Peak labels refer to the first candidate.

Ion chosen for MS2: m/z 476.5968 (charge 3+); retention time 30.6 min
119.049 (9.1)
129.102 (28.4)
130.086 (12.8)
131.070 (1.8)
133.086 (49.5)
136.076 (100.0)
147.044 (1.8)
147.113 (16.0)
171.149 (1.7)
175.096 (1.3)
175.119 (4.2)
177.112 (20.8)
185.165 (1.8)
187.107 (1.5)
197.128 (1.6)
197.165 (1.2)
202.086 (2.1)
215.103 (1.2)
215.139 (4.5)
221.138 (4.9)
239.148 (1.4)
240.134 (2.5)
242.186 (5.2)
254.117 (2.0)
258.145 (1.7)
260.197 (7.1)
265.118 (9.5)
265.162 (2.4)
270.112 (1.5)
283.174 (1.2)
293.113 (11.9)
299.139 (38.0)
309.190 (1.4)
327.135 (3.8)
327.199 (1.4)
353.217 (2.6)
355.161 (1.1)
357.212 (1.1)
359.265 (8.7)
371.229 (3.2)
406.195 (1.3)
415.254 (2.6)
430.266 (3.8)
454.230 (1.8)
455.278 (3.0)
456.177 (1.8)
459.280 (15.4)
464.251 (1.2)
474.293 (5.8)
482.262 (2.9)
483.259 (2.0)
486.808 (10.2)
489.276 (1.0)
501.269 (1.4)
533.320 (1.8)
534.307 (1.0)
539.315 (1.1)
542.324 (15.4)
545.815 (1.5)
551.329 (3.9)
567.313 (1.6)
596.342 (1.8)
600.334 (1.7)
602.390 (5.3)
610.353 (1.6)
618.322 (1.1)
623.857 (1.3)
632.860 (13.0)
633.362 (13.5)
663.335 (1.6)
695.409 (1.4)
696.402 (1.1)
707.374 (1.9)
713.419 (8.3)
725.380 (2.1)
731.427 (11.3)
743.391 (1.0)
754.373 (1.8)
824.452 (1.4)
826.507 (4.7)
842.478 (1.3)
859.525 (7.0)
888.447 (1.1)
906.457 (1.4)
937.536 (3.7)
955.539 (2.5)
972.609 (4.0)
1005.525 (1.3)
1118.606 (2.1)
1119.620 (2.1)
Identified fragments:
| m/z | ion |
|---|---|
| 136.076 | imm Y |
| 299.139 | a2 |
| 129.102 | y1-H2O |
| 147.113 | y1 |
| 542.324 | y9-H2O++ |
| 633.362 | y10++ iso1 |
| 632.860 | y10++ |
| 130.086 | y1-NH3 |
| 293.113 | internal-YE |
| 731.427 | y6 |
| 486.808 | y8++ |
| 265.118 | internal-YE-CO |
| 359.265 | y3 |
| 713.419 | y6-H2O |
| 260.197 | y2 |
| 859.525 | y7 |
| 474.293 | y4 |
| 602.390 | y5 |
| 242.186 | y2-H2O |
| 972.609 | y8 |
| 551.329 | y9++ |
| 327.135 | b2 |
| 430.266 | y7++ |
| 371.229 | internal-ELK |
| 353.217 | internal-ELK-H2O |
| 240.134 | internal-KE-H2O |
| 456.177 | b3 |
| 258.145 | internal-KE |
| 187.107 | internal-DV-CO |
| 501.269 | internal-KEKD |
| 623.857 | y10-H2O++ |
| 406.195 | internal-YEL |
| 215.103 | internal-DV |
| 357.212 | y6-H2O++ |
Likeliest peptide: YYELKEKDVLK, very high
Formula: C67H106N14O20
Bond coverage: 10 of 10
From protein: Smad nuclear-interacting protein 1 (SNIP1, Q8TAD8)
Residues: 349-359
Observed mass: 1426.769 Da
Stretches of unproven order: none

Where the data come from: The sample was prepared from Homo sapiens. Enzymatic digestion was performed using trypsin. Which fragmentation method? HCD.